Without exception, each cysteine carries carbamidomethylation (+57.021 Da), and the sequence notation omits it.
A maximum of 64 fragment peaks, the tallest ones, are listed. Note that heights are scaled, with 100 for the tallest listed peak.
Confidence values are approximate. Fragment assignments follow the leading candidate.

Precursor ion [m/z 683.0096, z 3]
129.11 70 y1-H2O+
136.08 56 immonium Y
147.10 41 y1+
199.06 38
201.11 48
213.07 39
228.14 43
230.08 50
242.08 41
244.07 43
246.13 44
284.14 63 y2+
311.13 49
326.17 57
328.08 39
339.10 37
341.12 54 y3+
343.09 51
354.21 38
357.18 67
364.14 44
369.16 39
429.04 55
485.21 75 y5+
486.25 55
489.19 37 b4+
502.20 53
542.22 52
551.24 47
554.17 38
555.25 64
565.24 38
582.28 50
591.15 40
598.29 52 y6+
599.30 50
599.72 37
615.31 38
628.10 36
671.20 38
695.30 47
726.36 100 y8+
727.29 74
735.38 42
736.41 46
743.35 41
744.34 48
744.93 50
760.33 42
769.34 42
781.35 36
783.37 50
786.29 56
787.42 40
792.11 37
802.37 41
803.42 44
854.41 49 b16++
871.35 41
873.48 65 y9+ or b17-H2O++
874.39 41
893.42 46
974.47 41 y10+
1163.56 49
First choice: YPDIVELNETFGAIGSGHK (near certain)
Modifications: none
Error: +0.6 ppm
From protein: Glycoside hydrolase family 42 N-terminal domain-containing protein (Tery_4433, Q10WF4)
Residues: 676-694
Protein's organism: Trichodesmium erythraeum
Observed mass: 2046.007 Da
Order not shown by the fragments: Y1-I4, V5-E9, T10-F11, G12-A13, G15-S16

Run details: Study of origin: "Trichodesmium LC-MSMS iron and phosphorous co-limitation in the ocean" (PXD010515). Taxon: Trichodesmium erythraeum IMS101. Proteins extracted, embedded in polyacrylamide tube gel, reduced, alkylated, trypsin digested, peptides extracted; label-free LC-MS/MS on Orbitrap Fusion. Sample details: strain: IMS101. The protease used was trypsin. Spectrometer: Orbitrap Fusion. MS2 resolution: low (0.5 m/z tolerance).